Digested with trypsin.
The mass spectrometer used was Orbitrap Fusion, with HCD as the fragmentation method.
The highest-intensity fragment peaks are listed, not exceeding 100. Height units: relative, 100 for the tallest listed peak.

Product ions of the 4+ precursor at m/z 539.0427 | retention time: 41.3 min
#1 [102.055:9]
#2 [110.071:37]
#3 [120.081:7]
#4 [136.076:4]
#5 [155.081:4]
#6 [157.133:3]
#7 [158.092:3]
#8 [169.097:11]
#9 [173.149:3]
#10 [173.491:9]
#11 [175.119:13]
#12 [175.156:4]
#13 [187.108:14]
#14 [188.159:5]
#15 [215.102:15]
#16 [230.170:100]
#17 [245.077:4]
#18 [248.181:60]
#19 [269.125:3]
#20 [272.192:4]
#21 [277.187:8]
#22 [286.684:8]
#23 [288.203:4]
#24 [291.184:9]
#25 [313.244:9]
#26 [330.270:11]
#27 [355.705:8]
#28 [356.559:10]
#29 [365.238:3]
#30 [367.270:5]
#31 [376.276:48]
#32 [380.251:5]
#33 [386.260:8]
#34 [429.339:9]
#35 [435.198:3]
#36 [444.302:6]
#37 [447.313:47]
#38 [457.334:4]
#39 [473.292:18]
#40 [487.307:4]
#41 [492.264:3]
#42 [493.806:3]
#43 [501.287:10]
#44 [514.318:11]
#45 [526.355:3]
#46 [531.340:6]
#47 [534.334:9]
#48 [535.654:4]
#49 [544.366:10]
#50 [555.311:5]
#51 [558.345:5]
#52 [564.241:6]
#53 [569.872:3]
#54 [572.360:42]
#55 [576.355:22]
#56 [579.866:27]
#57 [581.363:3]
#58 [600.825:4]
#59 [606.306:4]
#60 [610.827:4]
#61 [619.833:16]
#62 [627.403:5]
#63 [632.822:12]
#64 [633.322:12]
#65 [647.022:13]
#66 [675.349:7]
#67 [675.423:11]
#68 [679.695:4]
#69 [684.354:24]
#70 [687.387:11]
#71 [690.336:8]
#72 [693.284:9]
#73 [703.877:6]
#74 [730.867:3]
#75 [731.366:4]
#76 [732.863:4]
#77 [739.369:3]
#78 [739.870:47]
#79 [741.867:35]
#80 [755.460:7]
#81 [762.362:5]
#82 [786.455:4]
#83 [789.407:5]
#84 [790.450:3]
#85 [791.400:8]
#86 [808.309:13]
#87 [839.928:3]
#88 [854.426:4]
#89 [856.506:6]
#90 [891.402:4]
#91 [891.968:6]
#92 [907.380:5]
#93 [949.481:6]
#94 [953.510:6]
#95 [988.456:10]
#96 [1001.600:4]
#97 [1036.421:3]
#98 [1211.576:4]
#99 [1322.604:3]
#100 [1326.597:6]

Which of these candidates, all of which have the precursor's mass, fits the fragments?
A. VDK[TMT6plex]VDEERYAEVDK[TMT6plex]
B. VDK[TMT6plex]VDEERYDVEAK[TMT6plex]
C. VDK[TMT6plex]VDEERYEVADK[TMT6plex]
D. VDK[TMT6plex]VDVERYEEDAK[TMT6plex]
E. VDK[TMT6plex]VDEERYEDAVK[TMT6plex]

Answer B: VDK[TMT6plex]VDEERYDVEAK[TMT6plex]. b and y ions matched in the spectrum: 14 for A, 19 for B, 14 for C, 10 for D and 14 for E.

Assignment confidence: confident, 99%
Assignments: 102.06 immonium E, 136.08 immonium Y, 187.11 a2, 215.10 b2, 230.17 cleaved tag, 286.68 b3²⁺, 376.28 y1, 435.20 internal RYD, 447.31 y2, 544.37 a3, 555.31 y7²⁺, 558.35 y3-H2O, 564.24 internal ERYD, 572.36 b3, 576.36 y3, 600.83 b8²⁺, 610.83 y8-H2O²⁺, 619.83 y8²⁺, 647.02 y12³⁺, 675.35 y9-H2O²⁺, 675.42 y4, 684.35 y9²⁺, 687.39 internal DK[TMT6plex]VD, 730.87 b10-H2O²⁺, 731.37 b10-H2O²⁺+i, 732.86 y10-H2O²⁺, 739.87 b10²⁺, 741.87 y10²⁺, 786.46 b5, 789.41 b11²⁺, 790.45 y5, 791.40 y11²⁺, 953.51 y6